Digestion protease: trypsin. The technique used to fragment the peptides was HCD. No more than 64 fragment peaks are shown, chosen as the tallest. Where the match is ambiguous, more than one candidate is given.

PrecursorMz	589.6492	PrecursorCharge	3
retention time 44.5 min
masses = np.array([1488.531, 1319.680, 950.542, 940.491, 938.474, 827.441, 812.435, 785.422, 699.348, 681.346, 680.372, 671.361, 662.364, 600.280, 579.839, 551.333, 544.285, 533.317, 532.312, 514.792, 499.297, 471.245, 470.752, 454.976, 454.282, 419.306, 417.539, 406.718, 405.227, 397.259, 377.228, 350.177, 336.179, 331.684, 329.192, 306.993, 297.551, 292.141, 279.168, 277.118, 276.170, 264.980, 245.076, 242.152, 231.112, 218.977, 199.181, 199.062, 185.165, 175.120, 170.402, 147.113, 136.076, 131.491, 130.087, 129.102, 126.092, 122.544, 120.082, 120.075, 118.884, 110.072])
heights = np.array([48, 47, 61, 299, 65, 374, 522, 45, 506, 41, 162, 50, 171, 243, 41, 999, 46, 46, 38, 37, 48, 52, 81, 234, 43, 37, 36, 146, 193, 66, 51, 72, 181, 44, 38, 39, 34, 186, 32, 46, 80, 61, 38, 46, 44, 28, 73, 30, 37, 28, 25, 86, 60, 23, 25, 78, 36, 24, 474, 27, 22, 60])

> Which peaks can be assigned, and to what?
- y1, 147.113
- y3, 397.259
- y4, 454.282
- y5, 551.333
- y5^2, 276.170
- y6, 680.372
- y7, 827.441
- b4, 600.280
- b5, 699.348
- b5^2, 350.177
- b6, 812.435
- b6^2, 406.718
- b7, 940.491
- b7^2, 470.752
- b8^2, 544.285
- y1-18, 129.102
- y1-17, 130.087
- y6-18, 662.364
- y6-18^2, 331.684
- y8-17, 938.474
- b5-18, 681.346
- int(LQ), 242.152
- int(FE), 277.118
- int(PGH), 292.141
- int(PGHI), 405.227
- immonium H, 110.072
- immonium F, 120.082
- immonium Y, 136.076

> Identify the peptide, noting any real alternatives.
(ac)-KYHEVLQFEPGHIK
Confidence in the match: 0.99

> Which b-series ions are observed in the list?
b4, b5, b6, b7 and b8.

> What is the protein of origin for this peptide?
Platelet-derived growth factor D (PDGFD, Q9GZP0), residues 326 to 339.

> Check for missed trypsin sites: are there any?
1; cleavage was missed after K1.